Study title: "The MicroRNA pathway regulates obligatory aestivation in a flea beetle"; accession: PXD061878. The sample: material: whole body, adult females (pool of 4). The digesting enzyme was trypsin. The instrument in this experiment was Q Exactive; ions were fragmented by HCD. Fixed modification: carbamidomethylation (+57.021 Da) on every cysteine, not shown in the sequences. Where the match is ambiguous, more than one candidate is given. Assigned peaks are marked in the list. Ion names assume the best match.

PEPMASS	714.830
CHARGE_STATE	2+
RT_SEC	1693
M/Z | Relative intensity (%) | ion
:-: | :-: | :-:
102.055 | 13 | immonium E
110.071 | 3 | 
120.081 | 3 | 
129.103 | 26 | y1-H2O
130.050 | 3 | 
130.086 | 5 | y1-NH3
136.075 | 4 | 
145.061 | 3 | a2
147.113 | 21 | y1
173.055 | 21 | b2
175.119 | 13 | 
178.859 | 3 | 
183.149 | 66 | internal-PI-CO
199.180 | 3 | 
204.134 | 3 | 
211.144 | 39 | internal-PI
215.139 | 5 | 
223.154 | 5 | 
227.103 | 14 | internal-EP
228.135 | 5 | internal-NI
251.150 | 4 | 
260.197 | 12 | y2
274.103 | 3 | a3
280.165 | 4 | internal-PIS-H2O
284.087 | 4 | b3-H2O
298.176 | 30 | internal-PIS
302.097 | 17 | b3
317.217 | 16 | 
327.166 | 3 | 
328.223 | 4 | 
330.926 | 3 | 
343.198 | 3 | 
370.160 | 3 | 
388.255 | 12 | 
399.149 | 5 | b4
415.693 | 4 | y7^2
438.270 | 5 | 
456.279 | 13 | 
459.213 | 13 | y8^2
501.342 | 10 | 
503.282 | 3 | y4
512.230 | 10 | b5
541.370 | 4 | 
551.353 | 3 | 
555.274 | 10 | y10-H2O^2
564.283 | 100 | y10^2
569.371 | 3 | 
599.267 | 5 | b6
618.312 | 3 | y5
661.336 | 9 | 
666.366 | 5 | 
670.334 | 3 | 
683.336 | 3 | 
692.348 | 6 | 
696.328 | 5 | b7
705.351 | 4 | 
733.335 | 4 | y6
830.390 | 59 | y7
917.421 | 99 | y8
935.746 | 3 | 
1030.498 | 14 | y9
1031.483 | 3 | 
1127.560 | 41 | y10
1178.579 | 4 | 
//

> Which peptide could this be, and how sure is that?
* DGEPISPDDENIK - 0.99